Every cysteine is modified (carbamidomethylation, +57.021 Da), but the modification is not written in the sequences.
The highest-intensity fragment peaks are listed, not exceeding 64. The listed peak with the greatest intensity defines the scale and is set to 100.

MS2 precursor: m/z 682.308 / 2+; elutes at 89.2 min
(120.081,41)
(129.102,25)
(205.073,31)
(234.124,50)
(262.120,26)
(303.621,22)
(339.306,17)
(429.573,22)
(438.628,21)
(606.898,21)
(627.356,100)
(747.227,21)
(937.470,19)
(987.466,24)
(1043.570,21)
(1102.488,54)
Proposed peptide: NFDCAEPGALNR, probability 0.90
Bonds covered: 3 of 11
Peaks accounted for: 627.356 y6+; 987.466 y9+; 1102.488 y10+; 262.120 b2+; 234.124 a2+; 120.081 F immonium

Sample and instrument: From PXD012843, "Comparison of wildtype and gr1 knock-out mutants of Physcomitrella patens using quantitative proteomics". The sample material stems from Physcomitrium patens. Experimental condition: material: protonema; treatment: high light; time: 1 h; mixed genotypes: wild type background (plastid roGFP2 sensor line) and gr1 knockout. Enzymatic digestion was performed using trypsin. The peptide ions were fragmented by HCD; the mass spectrometer was Q Exactive.